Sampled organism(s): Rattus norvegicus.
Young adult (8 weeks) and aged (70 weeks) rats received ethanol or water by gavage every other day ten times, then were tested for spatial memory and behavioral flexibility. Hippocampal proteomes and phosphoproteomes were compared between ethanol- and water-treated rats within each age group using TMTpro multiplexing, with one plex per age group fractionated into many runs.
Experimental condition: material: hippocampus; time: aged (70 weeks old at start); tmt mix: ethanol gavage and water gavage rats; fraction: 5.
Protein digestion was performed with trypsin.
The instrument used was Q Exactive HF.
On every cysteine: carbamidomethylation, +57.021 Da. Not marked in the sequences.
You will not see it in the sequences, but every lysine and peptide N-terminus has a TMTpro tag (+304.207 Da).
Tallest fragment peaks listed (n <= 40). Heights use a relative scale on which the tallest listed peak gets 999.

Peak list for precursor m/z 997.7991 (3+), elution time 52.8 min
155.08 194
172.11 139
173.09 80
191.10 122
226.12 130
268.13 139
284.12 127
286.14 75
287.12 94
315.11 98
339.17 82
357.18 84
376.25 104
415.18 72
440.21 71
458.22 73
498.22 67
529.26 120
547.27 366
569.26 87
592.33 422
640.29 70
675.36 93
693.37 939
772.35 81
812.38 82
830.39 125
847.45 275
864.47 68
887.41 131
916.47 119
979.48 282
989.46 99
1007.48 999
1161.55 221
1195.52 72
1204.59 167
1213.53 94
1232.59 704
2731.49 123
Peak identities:
internal PG	155.08
y2-H2O	173.09
y2	191.10
internal PGA	226.12
internal PST-H2O	268.13
internal PGE	284.12
internal PST	286.14
internal PGC	315.11
internal APST	357.18
b1	376.25
internal TDTP	415.18
internal PTSAT	458.22
y6-H2O	529.26
y6	547.27
internal PGEPTS	569.26
b3	592.33
b4-H2O	675.36
b4	693.37
y9-H2O	812.38
y9	830.39
b6	847.45
y10	887.41
a7	979.48
b7-H2O	989.46
b7	1007.48
b9	1161.55
a10	1204.59
b10	1232.59
ID: ATDTPGCPGAPSTETAGQTGPGEPTSATA
Match confidence: 0.90
Not ruled out: none in contention
Monoisotopic mass: 2990.3736 Da
Error: +0.6 ppm
Matched intensity: 86%
Backbone bonds with an ion: 11 of 28
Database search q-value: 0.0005
Species: Rattus norvegicus